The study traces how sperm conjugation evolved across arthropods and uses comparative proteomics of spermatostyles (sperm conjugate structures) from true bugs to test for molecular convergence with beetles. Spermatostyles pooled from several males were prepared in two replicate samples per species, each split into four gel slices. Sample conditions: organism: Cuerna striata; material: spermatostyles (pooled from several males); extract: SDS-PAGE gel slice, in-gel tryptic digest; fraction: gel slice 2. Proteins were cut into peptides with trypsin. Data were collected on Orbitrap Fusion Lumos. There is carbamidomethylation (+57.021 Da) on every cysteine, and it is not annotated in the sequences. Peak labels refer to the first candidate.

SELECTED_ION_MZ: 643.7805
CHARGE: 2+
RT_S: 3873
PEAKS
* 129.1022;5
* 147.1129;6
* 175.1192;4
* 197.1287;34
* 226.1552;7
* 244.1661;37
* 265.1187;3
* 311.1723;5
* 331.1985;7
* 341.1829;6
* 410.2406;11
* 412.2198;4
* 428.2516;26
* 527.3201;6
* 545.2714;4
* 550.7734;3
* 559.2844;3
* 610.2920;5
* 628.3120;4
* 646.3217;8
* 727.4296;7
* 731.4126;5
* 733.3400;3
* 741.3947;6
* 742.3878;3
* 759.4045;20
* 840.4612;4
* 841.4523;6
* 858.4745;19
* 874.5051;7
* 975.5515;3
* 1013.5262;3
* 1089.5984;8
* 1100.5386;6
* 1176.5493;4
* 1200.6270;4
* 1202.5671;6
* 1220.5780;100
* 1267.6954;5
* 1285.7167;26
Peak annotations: {"y1": 147.1129, "y1-18": 129.1022, "y6": 733.3400, "a2": 265.1187}
Suggested sequence: EYNFNLDDEK
Confidence: 60%
Alternative assignments: none in contention
Measured neutral mass: 1285.546 Da